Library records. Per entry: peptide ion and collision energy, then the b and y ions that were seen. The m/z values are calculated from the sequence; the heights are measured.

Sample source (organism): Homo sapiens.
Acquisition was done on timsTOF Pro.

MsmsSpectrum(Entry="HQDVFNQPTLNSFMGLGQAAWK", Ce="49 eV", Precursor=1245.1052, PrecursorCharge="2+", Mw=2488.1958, masses=np.array([333.192, 480.220, 741.331, 1108.561, 1620.820]), heights=np.array([46, 100, 51, 76, 26]), label=["y2+", "b4+", "b6+", "y10+", "y15+"])

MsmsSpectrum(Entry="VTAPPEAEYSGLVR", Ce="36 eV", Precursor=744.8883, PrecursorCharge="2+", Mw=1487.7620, masses=np.array([272.160, 387.271, 444.293, 531.325, 666.346, 694.388, 795.388, 823.431, 894.468, 1023.511, 1120.563, 1217.616]), heights=np.array([100, 61, 86, 79, 62, 36, 74, 60, 80, 33, 44, 62]), label=["b3+", "y3+", "y4+", "y5+", "b7+", "y6+", "b8+", "y7+", "y8+", "y9+", "y10+", "y11+"])

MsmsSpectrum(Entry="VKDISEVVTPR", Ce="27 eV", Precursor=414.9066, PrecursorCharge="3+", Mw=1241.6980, masses=np.array([272.160, 272.172, 343.198, 373.219, 472.288, 508.275, 543.314, 571.356, 572.322, 672.356, 700.399, 771.425, 787.431]), heights=np.array([53, 28, 29, 60, 100, 46, 55, 40, 51, 42, 68, 70, 30]), label=["b5++", "y2+", "b3+", "y3+", "y4+", "y9++", "b5+", "y5+", "y10++", "b6+", "y6+", "b7+", "y7+"])

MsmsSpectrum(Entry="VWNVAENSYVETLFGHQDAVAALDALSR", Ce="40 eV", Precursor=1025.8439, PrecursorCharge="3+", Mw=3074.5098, masses=np.array([286.155, 400.198, 446.272, 499.266, 551.299, 570.303, 699.346, 712.368, 813.389, 816.457, 892.968, 900.421, 915.526, 957.489, 986.563, 1007.024, 1088.555, 1132.071, 1189.093, 1253.614, 1258.116, 1289.133, 1315.630, 1338.667, 1392.643, 1395.688]), heights=np.array([77, 63, 42, 21, 38, 36, 44, 56, 32, 37, 75, 33, 27, 43, 10, 53, 45, 46, 92, 53, 49, 100, 40, 36, 37, 38]), label=["b2+", "b3+", "y4+", "b4+", "y11++", "b5+", "b6+", "y14++", "b7+", "y8+", "y17++", "b8+", "y9+", "y18++", "y10+", "y19++", "y20++", "y21++", "y22++", "y23++", "b23++", "y24++", "b24++", "y25++", "b12+", "y26++"])

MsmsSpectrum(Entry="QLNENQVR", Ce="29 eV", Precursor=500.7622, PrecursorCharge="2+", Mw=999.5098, masses=np.array([274.187, 402.246, 516.289, 645.331, 727.337, 759.374, 872.458]), heights=np.array([21, 34, 16, 25, 21, 100, 22]), label=["y2+", "y3+", "y4+", "y5+", "b6+", "y6+", "y7+"])

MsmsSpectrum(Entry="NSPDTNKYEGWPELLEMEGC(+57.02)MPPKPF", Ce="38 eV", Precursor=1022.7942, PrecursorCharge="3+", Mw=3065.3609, masses=np.array([263.139, 585.340, 646.781, 716.380, 757.348, 816.370, 872.912, 876.411, 887.914, 933.432, 937.434, 980.954, 1002.954, 1049.453, 1062.475, 1067.475, 1095.986, 1106.475, 1176.001, 1241.522, 1292.554, 1322.558, 1402.622]), heights=np.array([47, 100, 49, 84, 13, 26, 69, 16, 48, 40, 49, 65, 34, 86, 47, 51, 38, 31, 50, 63, 36, 24, 61]), label=["y2+", "y5+", "b11++", "y6+", "b7+", "b14++", "b15++", "y7+", "y15++", "y8+", "b16++", "y16++", "b17++", "b9+", "y9+", "b18++", "b19++", "b10+", "b20++", "b21++", "b11+", "y11+", "b24++"])

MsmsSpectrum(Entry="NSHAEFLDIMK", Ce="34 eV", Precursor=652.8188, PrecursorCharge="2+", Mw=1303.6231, masses=np.array([278.153, 339.141, 391.237, 410.178, 539.221, 619.348, 686.289, 799.373, 895.459, 914.400, 966.496, 1027.484, 1103.555]), heights=np.array([92, 56, 100, 35, 23, 83, 43, 47, 59, 48, 26, 71, 27]), label=["y2+", "b3+", "y3+", "b4+", "b5+", "y5+", "b6+", "b7+", "y7+", "b8+", "y8+", "b9+", "y9+"])

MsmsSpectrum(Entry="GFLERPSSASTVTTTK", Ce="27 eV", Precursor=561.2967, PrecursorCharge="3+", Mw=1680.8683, masses=np.array([318.181, 349.208, 450.256, 540.283, 549.324, 618.333, 650.372, 682.854, 737.404, 739.396, 787.410, 808.441, 874.442, 895.473, 945.479, 1032.511, 1079.558, 1133.559, 1232.627]), heights=np.array([38, 12, 24, 61, 9, 34, 34, 82, 18, 100, 26, 23, 6, 52, 14, 17, 21, 18, 29]), label=["b3+", "y3+", "y4+", "y11++", "y5+", "y12++", "y6+", "y13++", "y7+", "y14++", "b7+", "y8+", "b8+", "y9+", "b9+", "b10+", "y11+", "b11+", "b12+"])

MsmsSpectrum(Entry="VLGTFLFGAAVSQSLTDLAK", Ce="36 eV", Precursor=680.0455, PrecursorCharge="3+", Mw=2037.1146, masses=np.array([331.234, 446.261, 531.295, 547.309, 660.393, 747.425, 778.450, 835.471, 875.483, 906.508, 962.515, 1061.584, 1203.658, 1407.748]), heights=np.array([42, 66, 100, 39, 64, 91, 41, 44, 33, 19, 48, 36, 11, 30]), label=["y3+", "y4+", "y10++", "y5+", "y6+", "y7+", "b7+", "b8+", "y8+", "b9+", "y9+", "y10+", "y12+", "y14+"])

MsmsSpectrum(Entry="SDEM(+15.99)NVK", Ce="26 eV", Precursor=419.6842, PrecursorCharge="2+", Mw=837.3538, masses=np.array([246.181, 332.109, 360.224, 479.144, 507.260, 636.302, 751.329]), heights=np.array([100, 48, 53, 64, 58, 73, 84]), label=["y2+", "b3+", "y3+", "b4+", "y4+", "y5+", "y6+"])

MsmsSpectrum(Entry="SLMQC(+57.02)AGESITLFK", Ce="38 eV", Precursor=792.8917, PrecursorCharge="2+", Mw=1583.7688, masses=np.array([294.181, 407.265, 460.222, 508.313, 620.253, 621.397, 708.429, 748.312, 837.472, 894.493, 964.386, 965.530, 1125.561, 1178.518, 1384.660]), heights=np.array([34, 49, 83, 32, 8, 19, 67, 38, 43, 52, 6, 100, 21, 32, 28]), label=["y2+", "y3+", "b4+", "y4+", "b5+", "y5+", "y6+", "b7+", "y7+", "y8+", "b9+", "y9+", "y10+", "b11+", "y12+"])